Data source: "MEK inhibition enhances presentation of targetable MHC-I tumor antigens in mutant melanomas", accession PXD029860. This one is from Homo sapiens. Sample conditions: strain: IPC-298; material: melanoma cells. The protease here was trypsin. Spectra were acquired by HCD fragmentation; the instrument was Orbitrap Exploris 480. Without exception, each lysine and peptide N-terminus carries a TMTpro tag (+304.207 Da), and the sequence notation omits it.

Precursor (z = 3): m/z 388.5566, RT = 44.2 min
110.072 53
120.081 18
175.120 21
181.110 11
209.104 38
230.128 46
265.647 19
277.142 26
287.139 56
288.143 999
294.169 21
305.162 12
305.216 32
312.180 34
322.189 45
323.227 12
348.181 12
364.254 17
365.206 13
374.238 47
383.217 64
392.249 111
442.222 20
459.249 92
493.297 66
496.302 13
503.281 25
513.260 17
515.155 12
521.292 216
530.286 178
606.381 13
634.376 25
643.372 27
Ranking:
  SEIAHRF: near certain, 99%
Modifications: only the fixed ones
Calculated monoisotopic mass: 1162.6419 Da
Explained intensity: 46%
Residues whose order the peaks leave open: R6-F7
Explained peaks: 521.292: b2; 530.286: y4; 392.249: b1; 459.249: y3; 493.297: a2; 110.072: imm. H; 230.128: y3++; 322.189: y2; 209.104: internal-AH; 305.216: tag ion; 643.372: y5; 503.281: b2-H2O; 634.376: b3; 294.169: internal-HR; 442.222: y3-NH3; 265.647: y4++; 120.081: imm. F; 364.254: a1; 513.260: y4-NH3; 606.381: a3; 365.206: internal-AHR; 305.162: y2-NH3; 181.110: internal-AH-CO